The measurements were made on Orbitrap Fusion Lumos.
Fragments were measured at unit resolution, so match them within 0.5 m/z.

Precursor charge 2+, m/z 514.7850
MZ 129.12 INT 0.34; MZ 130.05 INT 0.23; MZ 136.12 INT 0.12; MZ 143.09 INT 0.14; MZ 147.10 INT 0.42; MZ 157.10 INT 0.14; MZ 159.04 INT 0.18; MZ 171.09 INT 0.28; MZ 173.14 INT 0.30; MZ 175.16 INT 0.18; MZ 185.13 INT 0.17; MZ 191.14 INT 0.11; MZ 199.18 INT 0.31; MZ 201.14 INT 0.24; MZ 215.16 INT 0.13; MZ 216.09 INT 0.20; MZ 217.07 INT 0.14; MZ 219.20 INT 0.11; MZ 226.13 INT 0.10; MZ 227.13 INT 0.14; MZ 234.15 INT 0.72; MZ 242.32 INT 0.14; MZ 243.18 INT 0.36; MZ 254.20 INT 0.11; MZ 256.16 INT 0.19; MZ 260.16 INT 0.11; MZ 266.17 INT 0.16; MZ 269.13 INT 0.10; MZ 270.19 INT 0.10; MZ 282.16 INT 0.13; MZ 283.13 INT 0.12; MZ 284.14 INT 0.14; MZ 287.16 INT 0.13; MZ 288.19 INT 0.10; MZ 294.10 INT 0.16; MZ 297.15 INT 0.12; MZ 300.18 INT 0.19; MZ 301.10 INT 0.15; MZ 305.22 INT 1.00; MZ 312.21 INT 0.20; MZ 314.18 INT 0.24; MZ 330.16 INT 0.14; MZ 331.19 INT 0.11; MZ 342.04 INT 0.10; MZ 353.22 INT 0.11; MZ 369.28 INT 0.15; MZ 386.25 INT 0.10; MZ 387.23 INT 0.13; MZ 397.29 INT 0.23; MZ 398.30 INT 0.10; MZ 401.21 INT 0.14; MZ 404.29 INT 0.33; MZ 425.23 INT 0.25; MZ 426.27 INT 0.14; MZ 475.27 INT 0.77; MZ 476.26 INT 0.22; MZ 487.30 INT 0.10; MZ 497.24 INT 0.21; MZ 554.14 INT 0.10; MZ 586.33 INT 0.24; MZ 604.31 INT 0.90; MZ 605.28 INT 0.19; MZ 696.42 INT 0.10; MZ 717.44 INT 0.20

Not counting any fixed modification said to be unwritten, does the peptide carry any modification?
Yes, it has cyclisation to pyroglutamate on the N-terminus.

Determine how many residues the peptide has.
A total of 10 residues.

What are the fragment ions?
147.10 = y1 +K, 234.15 = y2 +S, 305.22 = y3 +A, 404.29 = y4 +V, 475.27 = y5 +A, 604.31 = y6 +E, 717.44 = y7 +L, 199.18 = b2 +(pyro)-QS, 312.21 = b3 +L, 425.23 = b4 +L, 129.12 = y1-H2O, 287.16 = y3-H2O, 386.25 = y4-H2O, 387.23 = y4-NH3, 586.33 = y6-H2O, 171.09 = a2, 284.14 = a3, 397.29 = a4, 476.26 = y5 iso1, 605.28 = y6 iso1

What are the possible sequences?
(pyro)-QSLLEAVASK, 99%

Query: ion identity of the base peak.
At m/z 305.22: y3, corresponding to the last 3 residues (ASK), charge 1+.

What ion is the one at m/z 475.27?
That peak, m/z 475.27, is y5: the last 5 residues (AVASK), charge 1+.